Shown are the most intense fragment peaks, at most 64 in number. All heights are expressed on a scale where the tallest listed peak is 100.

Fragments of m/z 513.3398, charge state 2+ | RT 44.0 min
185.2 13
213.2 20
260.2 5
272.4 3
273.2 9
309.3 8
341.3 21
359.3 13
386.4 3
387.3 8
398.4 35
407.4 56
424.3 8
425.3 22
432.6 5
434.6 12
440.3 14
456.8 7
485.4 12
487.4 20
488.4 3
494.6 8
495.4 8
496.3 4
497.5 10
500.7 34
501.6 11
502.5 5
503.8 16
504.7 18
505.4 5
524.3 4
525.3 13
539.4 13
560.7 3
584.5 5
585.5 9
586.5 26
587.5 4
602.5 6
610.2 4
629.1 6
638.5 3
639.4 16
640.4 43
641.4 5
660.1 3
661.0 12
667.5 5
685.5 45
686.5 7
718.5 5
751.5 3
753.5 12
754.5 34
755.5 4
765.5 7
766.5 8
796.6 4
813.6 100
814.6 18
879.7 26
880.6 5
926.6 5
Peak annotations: y(7) (813.6); y(7)++ (407.4); y(6) (685.5); y(5) (586.5); b(8) (879.7); b(3) (341.3); b(2) (213.2); y(4) (487.4); precursor-H2O++ (504.7); y(7) 13C (814.6); b(4) (440.3); y(3) (359.3); a(2) (185.2); b(5) (539.4); b(7) (766.5); y(6) 13C (686.5); b(8) 13C (880.6); b(6) (667.5); y(2) (260.2); y(5) 13C (587.5); y(7)-NH3 (796.6); y(4) 13C (488.4)
Proposed peptide: LVQVVQVIK
Confidence in the match: 0.99
Modified residues: none
Molecular formula: C48H88N12O12
Theoretical neutral mass: 1024.6645 Da
Mass error: +0.6 ppm
Share of listed intensity explained: 50%
Bonds covered: 7 of 8
Protein's organism: Clostridioides difficile

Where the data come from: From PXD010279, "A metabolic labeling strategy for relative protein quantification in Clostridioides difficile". Origin (species): Clostridioides difficile 630. Conditions of this sample: strain: 630Δerm; material: cells; extract: cytosolic protein fraction; medium: brain heart infusion (BHI) complex medium; time: late exponential phase; internal standard: 15N-labelled cells grown on 15N-CDCM. Digestion: trypsin. Which instrument and fragmentation? LTQ Orbitrap Velos and CID. The fragment scans are low resolution (about ±0.5 m/z).